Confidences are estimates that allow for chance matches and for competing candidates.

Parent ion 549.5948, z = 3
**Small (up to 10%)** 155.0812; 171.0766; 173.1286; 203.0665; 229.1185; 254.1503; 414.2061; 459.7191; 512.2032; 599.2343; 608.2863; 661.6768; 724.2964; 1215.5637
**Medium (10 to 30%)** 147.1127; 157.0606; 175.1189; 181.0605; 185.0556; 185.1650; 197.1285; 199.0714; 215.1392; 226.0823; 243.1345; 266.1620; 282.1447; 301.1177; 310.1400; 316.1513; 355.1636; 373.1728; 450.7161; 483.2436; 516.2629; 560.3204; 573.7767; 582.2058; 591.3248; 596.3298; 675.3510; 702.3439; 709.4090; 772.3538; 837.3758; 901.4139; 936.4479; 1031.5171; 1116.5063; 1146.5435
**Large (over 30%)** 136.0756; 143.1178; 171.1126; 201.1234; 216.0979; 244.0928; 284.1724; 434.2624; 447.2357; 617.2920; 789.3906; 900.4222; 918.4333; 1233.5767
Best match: NEGLSN(deam)IENDLYHK (confidence 0.99)
Mods: deamidation on N6 | Chemical formula: C70H107N19O27 | Calculated monoisotopic mass: 1645.7584 Da | Cleavages seen: 12 of 13 | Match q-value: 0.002 | Observed mass: 1645.763 Da | Stretches of unproven order: N1-E2
Peak identities: 136.0756 = immonium Y, 143.1178 = int. GL-CO, 147.1127 = y1, 171.1126 = int. GL, 173.1286 = int. LS-CO, 185.0556 = int. SN(deam)-H2O, 201.1234 = int. LS, 203.0665 = int. SN(deam), 215.1392 = int. IE-CO, 216.0979 = a2, 226.0823 = b2-H2O, 229.1185 = int. N(deam)I, 243.1345 = int. IE, 244.0928 = b2, 266.1620 = y2-H2O, 284.1724 = y2, 301.1177 = b3, 316.1513 = int. LSN(deam), 373.1728 = int. GLSN(deam), 447.2357 = y3, 450.7161 = y7-H2O²⁺, 459.7191 = y7²⁺, 516.2629 = y8²⁺, 560.3204 = y4, 573.7767 = y9²⁺, 599.2343 = b6-NH3, 608.2863 = y10-H2O²⁺, 617.2920 = y10²⁺, 675.3510 = y5, 702.3439 = y12²⁺, 789.3906 = y6, 900.4222 = y7-H2O, 901.4139 = y7-NH3, 918.4333 = y7, 1031.5171 = y8, 1146.5435 = y9, 1215.5637 = y10-H2O, 1233.5767 = y10

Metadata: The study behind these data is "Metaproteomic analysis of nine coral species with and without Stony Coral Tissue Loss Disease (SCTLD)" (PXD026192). Recorded for this sample: organism: Pseudodiploria clivosa; material: coral nubbin (tissue with skeleton). Proteolytic enzyme: trypsin. Mass spectrometer used: Orbitrap Fusion Lumos.